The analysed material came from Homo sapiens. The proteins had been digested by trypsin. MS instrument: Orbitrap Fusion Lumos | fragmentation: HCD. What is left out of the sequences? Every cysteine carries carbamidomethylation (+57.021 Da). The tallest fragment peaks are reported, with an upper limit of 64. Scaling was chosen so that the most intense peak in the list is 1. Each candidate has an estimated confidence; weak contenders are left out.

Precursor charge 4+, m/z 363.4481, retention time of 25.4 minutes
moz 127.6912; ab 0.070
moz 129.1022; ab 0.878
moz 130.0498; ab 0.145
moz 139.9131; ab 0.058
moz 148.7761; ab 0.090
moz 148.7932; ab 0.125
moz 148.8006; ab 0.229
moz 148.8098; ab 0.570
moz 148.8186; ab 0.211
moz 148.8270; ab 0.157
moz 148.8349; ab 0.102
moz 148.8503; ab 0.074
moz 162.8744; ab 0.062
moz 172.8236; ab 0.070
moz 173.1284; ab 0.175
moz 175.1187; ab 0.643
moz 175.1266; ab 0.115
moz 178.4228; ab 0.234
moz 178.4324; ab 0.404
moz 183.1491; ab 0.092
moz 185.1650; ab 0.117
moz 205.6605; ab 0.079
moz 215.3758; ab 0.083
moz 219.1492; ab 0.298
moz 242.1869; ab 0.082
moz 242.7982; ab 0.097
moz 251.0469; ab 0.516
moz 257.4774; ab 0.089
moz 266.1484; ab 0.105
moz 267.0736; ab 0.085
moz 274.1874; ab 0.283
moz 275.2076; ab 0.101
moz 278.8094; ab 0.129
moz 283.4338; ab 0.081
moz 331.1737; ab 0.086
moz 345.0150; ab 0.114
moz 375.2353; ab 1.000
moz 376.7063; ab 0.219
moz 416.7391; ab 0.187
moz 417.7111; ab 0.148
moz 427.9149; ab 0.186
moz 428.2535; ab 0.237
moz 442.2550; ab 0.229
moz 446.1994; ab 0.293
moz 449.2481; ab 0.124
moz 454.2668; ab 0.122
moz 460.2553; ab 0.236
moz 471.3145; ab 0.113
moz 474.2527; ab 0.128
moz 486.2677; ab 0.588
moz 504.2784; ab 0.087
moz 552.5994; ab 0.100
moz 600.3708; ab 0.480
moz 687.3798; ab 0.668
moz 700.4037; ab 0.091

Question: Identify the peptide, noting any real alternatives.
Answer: SSRDLKM[+15.9949]LETVR
ID confidence: secure, 99%
Lower-ranked matches: none close

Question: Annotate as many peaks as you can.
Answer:
175.1187  y1
274.1874  y2
278.8094  b7+++
331.1737  b3
375.2353  y3
417.7111  b7++
446.1994  b4
474.2527  b8++
486.2677  y4-H2O
504.2784  y4
687.3798  b6
700.4037  y6-CH4SO

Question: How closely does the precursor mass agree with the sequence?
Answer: The expected m/z is 363.4475, making the error +1.6 ppm.

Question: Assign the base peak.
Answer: That's y3 at m/z 375.2353, in other words the last 3 residues (TVR), charge 1+.